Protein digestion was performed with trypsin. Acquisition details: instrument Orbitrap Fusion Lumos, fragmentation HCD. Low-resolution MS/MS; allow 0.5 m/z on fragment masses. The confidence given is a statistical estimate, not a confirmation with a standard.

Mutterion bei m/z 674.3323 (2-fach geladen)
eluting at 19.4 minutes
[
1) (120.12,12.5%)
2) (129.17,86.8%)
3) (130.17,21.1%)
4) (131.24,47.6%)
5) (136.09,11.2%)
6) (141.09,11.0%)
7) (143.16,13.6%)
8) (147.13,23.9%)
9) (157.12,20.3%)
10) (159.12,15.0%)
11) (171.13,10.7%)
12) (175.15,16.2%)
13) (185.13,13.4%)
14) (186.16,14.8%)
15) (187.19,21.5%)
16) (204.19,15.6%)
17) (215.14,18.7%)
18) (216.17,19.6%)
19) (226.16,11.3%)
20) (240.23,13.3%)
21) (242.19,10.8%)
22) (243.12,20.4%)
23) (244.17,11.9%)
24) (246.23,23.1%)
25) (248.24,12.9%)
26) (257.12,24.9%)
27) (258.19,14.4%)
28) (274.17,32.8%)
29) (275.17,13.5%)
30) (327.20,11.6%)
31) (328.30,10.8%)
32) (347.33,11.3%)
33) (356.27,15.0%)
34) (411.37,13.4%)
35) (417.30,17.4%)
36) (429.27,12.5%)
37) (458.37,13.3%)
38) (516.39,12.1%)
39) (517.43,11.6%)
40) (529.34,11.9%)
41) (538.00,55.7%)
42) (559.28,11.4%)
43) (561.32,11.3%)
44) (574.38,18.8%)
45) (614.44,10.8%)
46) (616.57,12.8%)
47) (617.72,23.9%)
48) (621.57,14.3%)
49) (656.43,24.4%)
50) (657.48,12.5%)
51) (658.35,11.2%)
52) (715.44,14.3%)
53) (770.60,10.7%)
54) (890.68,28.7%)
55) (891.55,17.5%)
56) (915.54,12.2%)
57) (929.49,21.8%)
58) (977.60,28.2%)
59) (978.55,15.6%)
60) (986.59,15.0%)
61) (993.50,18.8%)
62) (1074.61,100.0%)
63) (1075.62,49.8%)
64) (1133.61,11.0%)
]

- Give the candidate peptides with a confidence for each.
  LC(cam)PSGTDTVAAGAK
ID confidence: very high, 99%

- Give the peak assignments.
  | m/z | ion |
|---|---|
| 147.13 | y1 +K |
| 417.30 | y5 |
| 516.39 | y6 +V |
| 977.60 | y11 |
| 1074.61 | y12 +P |
| 538.00 | y12 2+ |
| 274.17 | b2 +LC(cam) |
| 458.37 | b4 +PS |
| 129.17 | y1-H2O |
| 715.44 | y8-NH3 |
| 246.23 | a2 |
| 978.55 | y11 isotope |
| 1075.62 | y12 isotope |

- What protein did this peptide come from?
  Sushi, von Willebrand factor type A, EGF and pentraxin domain-containing protein 1-like (A0A913YVU1), residues 928 to 941.

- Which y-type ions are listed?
  y1, y5, y6, y11 and y12.

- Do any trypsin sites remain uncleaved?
  Count: 0.

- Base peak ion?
  m/z: 1074.61 | Ion: y12 | Description: the last 12 residues (PSGTDTVAAGAK), charge 1+